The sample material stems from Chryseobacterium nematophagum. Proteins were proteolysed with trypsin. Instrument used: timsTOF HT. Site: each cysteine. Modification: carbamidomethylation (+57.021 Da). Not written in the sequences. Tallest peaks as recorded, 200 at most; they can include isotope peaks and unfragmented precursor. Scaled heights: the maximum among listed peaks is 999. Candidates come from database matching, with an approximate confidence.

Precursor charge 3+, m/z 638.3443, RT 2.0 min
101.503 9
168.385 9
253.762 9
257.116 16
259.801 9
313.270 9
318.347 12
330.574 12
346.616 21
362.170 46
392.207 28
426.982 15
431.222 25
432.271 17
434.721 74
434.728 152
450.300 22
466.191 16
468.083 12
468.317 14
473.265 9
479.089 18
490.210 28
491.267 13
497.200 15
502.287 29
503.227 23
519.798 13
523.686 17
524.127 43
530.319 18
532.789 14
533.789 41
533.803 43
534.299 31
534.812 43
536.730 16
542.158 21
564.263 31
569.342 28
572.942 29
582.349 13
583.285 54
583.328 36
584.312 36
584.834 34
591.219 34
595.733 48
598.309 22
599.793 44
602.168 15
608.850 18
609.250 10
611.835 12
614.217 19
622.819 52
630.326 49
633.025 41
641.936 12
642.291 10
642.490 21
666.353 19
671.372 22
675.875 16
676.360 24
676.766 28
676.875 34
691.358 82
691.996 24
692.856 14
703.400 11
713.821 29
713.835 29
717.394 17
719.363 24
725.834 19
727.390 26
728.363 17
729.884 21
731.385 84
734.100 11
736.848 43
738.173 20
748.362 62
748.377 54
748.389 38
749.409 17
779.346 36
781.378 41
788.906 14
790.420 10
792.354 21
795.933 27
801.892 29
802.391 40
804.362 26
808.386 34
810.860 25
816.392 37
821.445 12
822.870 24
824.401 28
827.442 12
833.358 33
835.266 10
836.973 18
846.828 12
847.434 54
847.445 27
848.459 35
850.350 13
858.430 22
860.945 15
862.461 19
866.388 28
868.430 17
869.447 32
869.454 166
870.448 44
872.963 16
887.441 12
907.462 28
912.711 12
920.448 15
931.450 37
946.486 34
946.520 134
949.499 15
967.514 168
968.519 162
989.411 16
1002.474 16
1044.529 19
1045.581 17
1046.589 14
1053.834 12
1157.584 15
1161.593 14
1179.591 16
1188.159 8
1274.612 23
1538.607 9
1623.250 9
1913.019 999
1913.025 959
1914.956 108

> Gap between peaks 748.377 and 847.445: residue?
The interval measures 99.068 and matches valine (V), residue mass 99.068.

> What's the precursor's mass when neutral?
It is 1912.011 Da, since (m/z − 1.00728) × 3 gives that value.

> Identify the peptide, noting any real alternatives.
RLEANFHVVVGQMGSIR
Estimated confidence: 99%

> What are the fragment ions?
ion	m/z
y6	691.358
y7 +G	748.377
y8 +V	847.445
y9 +V	946.520
y10 +V	1045.581
b5	584.312
b6 +F	731.385
b7 +H	868.430
b7^2+	434.728
b8 +V	967.514
b9^2+ +V	533.789
b10^2+ +V	583.328
b11^2+ +G	611.835
b12^2+ +Q	675.875
y16-17^2+	870.448
b8-18	949.499
b16-18^2+	860.945
prec	1913.019
b8 iso1	968.519
y10 iso1	1046.589

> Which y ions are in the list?
y6, y7, y8, y9 and y10.

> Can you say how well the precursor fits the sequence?
The deviation from the calculated m/z of 638.3440 is +0.5 ppm.

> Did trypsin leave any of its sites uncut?
1 left uncut: after R1.